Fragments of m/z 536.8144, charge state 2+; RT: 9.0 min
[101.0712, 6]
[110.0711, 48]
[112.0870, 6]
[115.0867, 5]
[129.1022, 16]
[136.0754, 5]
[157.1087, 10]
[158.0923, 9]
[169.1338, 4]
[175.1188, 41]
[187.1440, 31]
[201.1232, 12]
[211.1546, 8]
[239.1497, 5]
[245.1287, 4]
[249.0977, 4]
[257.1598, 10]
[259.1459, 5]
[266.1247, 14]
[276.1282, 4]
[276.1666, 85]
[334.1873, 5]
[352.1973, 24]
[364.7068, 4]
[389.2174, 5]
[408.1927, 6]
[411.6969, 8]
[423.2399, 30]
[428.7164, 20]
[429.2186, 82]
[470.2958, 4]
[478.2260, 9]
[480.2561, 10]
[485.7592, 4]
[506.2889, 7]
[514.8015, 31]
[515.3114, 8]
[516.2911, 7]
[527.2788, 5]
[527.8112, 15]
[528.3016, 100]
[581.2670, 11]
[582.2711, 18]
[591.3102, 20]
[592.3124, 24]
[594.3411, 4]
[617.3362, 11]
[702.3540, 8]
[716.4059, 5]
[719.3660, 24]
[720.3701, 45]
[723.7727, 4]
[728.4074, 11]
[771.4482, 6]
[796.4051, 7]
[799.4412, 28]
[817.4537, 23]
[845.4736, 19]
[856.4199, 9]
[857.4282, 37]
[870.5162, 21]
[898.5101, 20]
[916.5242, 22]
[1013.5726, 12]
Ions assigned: [(175.1188, "y1"), (516.2911, "y6"), (617.3362, "y7"), (716.4059, "y8"), (817.4537, "y9"), (916.5242, "y10"), (728.4074, "b8"), (364.7068, "b8^2"), (799.4412, "b9"), (898.5101, "b10"), (157.1087, "y1-H2O"), (158.0923, "y1-NH3"), (257.1598, "y2-NH3"), (239.1497, "b2-NH3"), (771.4482, "a9"), (870.5162, "a10"), (527.8112, "precursor-H2O^2"), (528.3016, "precursor-NH3^2"), (112.0870, "immonium R-NH3")]
Match: RVTVTGGGAVR [0.99]
Elemental formula: C44H81N17O14; Precursor mass error: -0.6 ppm; Bond coverage: 8 of 10; Protein: Sulfatase (Amuc_0953, B2UQQ0)
Likely interfering peptide: TIHQISDTR/2 at m/z 535.78, with y2 276.1666, b3 352.1973, y4 478.2260, b4 480.2561, y5 591.3102, y6 719.3660

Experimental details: The biological material was derived from Akkermansia muciniphila ATCC BAA-835. Conditions of this sample: strain: MucT (ATCC BAA-835); material: cells; medium: basal medium; treatment: vehicle control; time: 21 h. Digestion was done with trypsin. Acquired on Orbitrap Exploris 480 with HCD.